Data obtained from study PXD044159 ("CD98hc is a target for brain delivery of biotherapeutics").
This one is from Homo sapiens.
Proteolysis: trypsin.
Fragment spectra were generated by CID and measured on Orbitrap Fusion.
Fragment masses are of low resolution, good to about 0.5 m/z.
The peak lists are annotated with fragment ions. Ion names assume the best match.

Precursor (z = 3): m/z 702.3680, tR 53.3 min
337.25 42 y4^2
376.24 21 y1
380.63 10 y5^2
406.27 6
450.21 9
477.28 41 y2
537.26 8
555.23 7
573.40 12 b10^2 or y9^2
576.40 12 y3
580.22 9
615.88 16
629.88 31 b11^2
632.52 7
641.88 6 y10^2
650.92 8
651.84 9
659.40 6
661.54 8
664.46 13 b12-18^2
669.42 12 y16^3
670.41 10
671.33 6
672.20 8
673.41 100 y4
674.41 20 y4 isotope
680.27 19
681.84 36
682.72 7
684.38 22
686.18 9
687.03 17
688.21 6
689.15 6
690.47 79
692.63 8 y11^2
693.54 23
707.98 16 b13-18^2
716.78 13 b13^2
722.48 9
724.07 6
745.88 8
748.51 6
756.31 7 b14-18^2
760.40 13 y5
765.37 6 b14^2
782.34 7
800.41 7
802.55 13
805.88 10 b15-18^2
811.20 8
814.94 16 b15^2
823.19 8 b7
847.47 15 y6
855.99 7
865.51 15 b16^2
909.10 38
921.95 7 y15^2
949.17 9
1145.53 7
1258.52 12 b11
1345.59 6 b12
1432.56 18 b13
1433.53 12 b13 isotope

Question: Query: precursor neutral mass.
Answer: The m/z less the proton mass (1.00728), all multiplied by 3, is 2104.082 Da.

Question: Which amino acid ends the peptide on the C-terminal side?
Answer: K (lysine).

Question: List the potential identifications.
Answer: {"VYAC[Carbamidomethyl]EVTHQGLSSPVTK[TMT6plex]": 0.99}

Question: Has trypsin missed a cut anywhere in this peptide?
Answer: None.

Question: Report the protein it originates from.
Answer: Immunoglobulin kappa constant (IGKC, P01834), residues 84 to 100; it is shared, with other genes numbering 1.

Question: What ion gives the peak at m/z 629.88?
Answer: m/z: 629.88 | Ion: b11^2 | Description: the first 11 residues (VYACEVTHQGL), charge 2+

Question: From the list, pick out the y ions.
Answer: y1, y2, y3, y4, y5, y6, y10, y11, y15 and y16.